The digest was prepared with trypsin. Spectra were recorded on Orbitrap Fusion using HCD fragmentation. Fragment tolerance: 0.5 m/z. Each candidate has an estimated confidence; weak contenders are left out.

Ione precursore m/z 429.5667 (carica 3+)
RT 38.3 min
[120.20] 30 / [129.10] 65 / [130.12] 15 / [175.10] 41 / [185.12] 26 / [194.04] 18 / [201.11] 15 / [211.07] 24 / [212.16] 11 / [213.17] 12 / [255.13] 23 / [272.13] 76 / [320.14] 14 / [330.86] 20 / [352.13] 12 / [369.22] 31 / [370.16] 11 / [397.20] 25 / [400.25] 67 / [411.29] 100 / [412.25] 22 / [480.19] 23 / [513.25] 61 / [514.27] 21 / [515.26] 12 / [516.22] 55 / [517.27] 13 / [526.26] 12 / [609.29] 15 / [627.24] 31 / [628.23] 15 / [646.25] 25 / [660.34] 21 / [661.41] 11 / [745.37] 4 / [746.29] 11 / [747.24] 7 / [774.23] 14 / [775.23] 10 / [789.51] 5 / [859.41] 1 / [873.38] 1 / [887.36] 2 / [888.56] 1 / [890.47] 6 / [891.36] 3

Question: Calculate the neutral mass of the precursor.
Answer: 1285.678 Da, found by subtracting 1.00728 from the m/z and multiplying the difference by 3.

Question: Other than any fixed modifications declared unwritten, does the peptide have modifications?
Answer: None.

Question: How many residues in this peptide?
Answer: Residues: 12.

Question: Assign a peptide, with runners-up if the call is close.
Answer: KAGQLESGFPRP
Certainty: 0.98
Lower-ranked matches: nothing close

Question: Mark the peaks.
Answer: 272.13: y2, 369.22: y3, 185.12: y3++, 516.22: y4, 660.34: y6, 330.86: y6++, 789.51: y7, 129.10: b3++, 627.24: b6, 255.13: y2-NH3, 352.13: y3-NH3, 480.19: b5-H2O, 609.29: b6-H2O, 890.47: a9, 370.16: y3 13C, 517.27: y4 13C, 628.23: b6 13C, 661.41: y6 13C